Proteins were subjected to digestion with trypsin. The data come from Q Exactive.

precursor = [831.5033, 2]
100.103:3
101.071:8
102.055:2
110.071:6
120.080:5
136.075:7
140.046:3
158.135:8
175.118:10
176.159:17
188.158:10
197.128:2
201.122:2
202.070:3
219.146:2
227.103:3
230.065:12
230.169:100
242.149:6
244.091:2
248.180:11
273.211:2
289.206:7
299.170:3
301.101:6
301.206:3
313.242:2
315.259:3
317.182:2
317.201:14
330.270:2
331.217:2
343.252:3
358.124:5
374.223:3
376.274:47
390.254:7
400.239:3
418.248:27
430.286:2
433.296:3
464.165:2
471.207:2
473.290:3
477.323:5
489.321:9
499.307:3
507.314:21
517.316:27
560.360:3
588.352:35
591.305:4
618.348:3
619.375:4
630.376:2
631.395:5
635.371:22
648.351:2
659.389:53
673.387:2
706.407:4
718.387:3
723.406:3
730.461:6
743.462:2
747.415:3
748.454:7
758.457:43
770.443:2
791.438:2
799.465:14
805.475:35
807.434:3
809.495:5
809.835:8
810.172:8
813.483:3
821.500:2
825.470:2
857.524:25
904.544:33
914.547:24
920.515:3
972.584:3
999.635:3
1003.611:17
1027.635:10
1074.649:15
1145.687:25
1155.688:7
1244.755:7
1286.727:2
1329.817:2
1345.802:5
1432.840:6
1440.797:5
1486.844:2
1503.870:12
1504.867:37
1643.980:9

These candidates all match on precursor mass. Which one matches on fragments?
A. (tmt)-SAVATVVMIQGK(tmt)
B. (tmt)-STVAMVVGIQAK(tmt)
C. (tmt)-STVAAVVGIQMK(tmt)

C. Matched b and y ions: 12 for A, 10 for B and 22 for C.

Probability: 0.99
Fragment assignments: 101.071 = immonium Q | 201.122 = TV internal | 230.169 = cleaved tag | 242.149 = IQ internal | 289.206 = a1 | 299.170 = GIQ internal | 317.201 = b1 | 376.274 = y1 | 390.254 = a2 | 400.239 = b2-H2O | 418.248 = b2 | 489.321 = a3 | 499.307 = b3-H2O | 507.314 = y2 | 517.316 = b3 | 560.360 = a4 | 588.352 = b4 | 618.348 = y3-NH3 | 631.395 = a5 | 635.371 = y3 | 659.389 = b5 | 730.461 = a6 | 748.454 = y4 | 758.457 = b6 | 805.475 = y5 | 857.524 = b7 | 904.544 = y6 | 914.547 = b8 | 999.635 = a9 | 1003.611 = y7 | 1027.635 = b9 | 1074.649 = y8 | 1145.687 = y9 | 1155.688 = b10 | 1244.755 = y10 | 1286.727 = b11 | 1345.802 = y11